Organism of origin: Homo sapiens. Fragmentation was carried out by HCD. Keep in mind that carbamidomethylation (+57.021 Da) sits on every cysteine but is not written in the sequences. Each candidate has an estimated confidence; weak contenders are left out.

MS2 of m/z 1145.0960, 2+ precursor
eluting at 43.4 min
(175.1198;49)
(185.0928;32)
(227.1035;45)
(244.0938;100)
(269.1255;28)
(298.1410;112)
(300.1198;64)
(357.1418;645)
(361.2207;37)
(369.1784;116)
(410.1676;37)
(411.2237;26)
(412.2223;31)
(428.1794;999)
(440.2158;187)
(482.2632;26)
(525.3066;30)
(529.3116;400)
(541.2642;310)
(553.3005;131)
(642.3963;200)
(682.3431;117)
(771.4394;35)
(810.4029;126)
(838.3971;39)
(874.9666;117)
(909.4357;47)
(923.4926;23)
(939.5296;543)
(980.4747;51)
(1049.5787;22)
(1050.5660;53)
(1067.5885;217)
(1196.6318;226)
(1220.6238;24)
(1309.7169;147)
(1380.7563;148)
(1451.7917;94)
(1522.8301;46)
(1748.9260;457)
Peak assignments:
175.1198,y1+
361.2207,y3+
529.3116,y5+
642.3963,y6+
771.4394,y7+
939.5296,y9+
1067.5885,y10+
1196.6318,y11+
1309.7169,y12+
1380.7563,y13+
1451.7917,y14+
1522.8301,y15+
1748.9260,y17+
874.9666,y17++
185.0928,b2+
300.1198,b3+
357.1418,b4+
428.1794,b5+
541.2642,b6+
838.3971,b9+
909.4357,b10+
980.4747,b11+
1049.5787,y10-H2O+
1050.5660,y10-NH3+
410.1676,b5-H2O+
810.4029,a9+
227.1035,int PE
244.0938,int ADG
298.1410,int PEA
369.1784,int PEAA
411.2237,int ALPE
440.2158,int PEAAA
553.3005,int PEAAAL
Interpretation: (+42.01)-AADGALPEAAALEQPAELPASVR
Conf.: almost certain, 99%
Chemical formula: C99H161N27O35; Calculated mass: 2288.1648 Da; Explained intensity: 95%; Cleavages seen: 17 of 22; From protein: DNA repair protein complementing XP-A cells (XPA, P23025); Position in protein: 3-25; Organism: Homo sapiens; Precursor neutral mass: 2288.177 Da; Order not fixed by the main ion series: A1-A2, P7-E8, P15-A16, P19-A20, S21-V22